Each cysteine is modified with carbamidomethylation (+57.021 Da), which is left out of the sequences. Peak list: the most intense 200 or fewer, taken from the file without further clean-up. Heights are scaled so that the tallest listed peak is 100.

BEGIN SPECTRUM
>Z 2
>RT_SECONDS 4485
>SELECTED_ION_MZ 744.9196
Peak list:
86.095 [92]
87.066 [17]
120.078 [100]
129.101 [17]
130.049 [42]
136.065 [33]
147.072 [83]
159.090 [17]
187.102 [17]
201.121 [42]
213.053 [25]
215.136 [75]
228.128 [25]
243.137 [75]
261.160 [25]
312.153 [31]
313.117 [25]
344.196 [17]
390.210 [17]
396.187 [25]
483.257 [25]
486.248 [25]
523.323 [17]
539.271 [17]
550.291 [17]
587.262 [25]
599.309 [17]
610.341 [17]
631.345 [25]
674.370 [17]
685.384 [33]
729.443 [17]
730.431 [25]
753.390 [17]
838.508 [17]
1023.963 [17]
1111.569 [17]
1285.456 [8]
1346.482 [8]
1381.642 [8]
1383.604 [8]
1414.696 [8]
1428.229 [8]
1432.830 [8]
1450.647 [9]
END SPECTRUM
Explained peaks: y1 147.072; b2 243.137; b3 390.210; b5 631.345; b6 730.431; y1-NH3 130.049; a2 215.136; imm. L/I 86.095
Call: ELFLQVADISLLQ (confidence 0.90)
Monoisotopic mass: 1487.8235 Da; Error: +0.7 ppm; Intensity explained: 36%; Backbone bonds with an ion: 5 of 12; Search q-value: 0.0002; Precursor neutral mass: 1487.825 Da; Stretches of unproven order: E1-L2, L4-Q5, A7-L12

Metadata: Protein digestion was performed with trypsin.